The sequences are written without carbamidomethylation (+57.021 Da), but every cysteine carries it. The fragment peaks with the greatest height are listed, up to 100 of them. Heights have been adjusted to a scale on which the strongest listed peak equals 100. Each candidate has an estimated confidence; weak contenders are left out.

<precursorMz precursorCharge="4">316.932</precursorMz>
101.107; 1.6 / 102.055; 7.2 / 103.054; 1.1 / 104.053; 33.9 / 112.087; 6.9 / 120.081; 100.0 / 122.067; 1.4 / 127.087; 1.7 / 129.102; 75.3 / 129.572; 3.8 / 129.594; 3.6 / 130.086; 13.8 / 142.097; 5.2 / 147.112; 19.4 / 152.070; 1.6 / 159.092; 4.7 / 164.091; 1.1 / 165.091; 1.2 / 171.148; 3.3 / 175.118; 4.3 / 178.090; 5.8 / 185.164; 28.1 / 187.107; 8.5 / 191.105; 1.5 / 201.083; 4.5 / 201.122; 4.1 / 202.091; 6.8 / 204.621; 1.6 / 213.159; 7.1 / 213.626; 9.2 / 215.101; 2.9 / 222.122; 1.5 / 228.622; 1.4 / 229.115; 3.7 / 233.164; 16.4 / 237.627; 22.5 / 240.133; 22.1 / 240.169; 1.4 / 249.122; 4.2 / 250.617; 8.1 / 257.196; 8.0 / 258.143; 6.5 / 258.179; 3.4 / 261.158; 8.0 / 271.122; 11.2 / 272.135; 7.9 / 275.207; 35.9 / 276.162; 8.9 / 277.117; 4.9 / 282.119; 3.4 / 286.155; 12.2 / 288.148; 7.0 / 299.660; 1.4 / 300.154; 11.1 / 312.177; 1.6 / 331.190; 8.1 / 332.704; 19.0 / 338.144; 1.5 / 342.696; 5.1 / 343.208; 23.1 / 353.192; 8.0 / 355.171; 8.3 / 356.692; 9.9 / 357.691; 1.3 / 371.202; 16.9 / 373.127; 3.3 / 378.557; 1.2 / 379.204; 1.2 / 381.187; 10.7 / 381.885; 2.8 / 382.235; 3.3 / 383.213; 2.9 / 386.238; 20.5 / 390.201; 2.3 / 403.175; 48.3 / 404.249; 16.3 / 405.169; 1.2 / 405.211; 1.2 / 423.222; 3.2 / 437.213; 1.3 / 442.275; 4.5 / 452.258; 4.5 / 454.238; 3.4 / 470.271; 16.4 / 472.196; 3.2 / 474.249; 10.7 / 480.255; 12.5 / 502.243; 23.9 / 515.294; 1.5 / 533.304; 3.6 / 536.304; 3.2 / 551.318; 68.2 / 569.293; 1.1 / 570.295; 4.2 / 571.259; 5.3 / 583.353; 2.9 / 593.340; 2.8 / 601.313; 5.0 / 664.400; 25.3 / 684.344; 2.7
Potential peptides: {"MRDVVLFEKK": "99%"}
Modifications: none; Formula: C57H97N15O15S; Cleavages seen: 9 of 9; Protein match: Plasminogen (PLG, P00747); Location: 88-97; Measured neutral mass: 1263.699 Da; Stretches of unproven order: none
Ions assigned:
| m/z | ion |
|---|---|
| 101.11 | Imm-K |
| 102.06 | Imm-E |
| 104.05 | Imm-M |
| 112.09 | Imm-R-NH3 |
| 120.08 | Imm-F |
| 129.10 | y1-H2O |
| 129.59 | y2-NH3++ |
| 130.09 | y1-NH3 |
| 147.11 | y1 |
| 185.16 | int. VL-CO |
| 187.11 | int. DV-CO |
| 202.09 | b3++ |
| 213.16 | int. VL |
| 215.10 | int. DV |
| 233.16 | int. LF-CO |
| 240.13 | int. EK-H2O |
| 249.12 | int. FE-CO |
| 257.20 | y2-H2O |
| 258.14 | int. EK |
| 258.18 | y2-NH3 |
| 261.16 | int. LF |
| 271.12 | b2-NH3 |
| 272.14 | int. RD |
| 275.21 | y2 |
| 276.16 | y4++ |
| 277.12 | int. FE |
| 288.15 | b2 |
| 332.70 | y5++ |
| 371.20 | int. RDV |
| 378.56 | y9+++ |
| 382.24 | y6++ |
| 386.24 | y3-H2O |
| 390.20 | int. LFE |
| 403.18 | b3 |
| 404.25 | y3 |
| 405.21 | int. FEK |
| 470.27 | int. RDVV |
| 474.25 | a4 |
| 502.24 | b4 |
| 533.30 | y4-H2O |
| 551.32 | y4 |
| 601.31 | b5 |
| 664.40 | y5 |

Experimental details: Organism: Homo sapiens. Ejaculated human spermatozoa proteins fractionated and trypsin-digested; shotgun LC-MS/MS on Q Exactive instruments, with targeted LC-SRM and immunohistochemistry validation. Sample conditions: material: ejaculated spermatozoa. Enzyme used for proteolysis: trypsin. The fragmentation method was HCD.